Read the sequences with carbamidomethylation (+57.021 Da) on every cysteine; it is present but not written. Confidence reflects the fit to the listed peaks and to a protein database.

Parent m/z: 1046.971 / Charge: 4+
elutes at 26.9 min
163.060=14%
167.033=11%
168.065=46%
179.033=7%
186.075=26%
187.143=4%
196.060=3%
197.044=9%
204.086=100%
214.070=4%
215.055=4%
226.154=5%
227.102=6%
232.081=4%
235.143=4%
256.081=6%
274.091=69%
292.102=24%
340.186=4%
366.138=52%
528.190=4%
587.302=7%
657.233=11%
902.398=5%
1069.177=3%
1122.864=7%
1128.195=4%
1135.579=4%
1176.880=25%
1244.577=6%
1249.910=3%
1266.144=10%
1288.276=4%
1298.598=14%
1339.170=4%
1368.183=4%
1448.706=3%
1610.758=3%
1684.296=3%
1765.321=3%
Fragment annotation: nothing assigned
Leading candidate: no peptide assigned
Measured neutral mass: 4183.855 Da

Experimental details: Proteins were cut into peptides with trypsin. Fragmentation method: HCD.